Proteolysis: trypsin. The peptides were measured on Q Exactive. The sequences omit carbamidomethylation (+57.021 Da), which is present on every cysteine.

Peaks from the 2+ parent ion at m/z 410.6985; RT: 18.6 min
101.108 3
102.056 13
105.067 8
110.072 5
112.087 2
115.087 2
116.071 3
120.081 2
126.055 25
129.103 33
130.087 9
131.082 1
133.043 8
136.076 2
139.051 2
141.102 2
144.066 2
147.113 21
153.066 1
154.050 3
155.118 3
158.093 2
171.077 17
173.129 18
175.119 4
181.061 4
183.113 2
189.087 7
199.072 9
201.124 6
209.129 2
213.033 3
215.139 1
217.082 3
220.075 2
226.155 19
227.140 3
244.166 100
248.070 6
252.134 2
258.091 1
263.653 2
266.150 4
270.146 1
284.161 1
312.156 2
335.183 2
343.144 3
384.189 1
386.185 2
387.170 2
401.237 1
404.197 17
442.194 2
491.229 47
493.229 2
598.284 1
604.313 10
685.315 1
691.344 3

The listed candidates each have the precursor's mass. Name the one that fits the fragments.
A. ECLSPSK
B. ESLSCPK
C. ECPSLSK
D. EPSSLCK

Answer: B (ESLSCPK).

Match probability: 99%
What each peak is: y2 244.166; y4 491.229; y1-H2O 129.103; y1 147.113; y2-H2O 226.155; internal SL-CO 173.129; y3 404.197; a1 102.056; y5 604.313; b2-H2O 199.072; y1-NH3 130.087; C(cam) immonium 133.043; a2 189.087; internal SL 201.124; internal SC 248.070; y6 691.344; b2 217.082; K immonium 101.108; y2-NH3 227.140; y3-H2O 386.185; y3-NH3 387.170; internal SC-CO 220.075; internal SL-H2O 183.113; b3-H2O 312.156; internal CP 258.091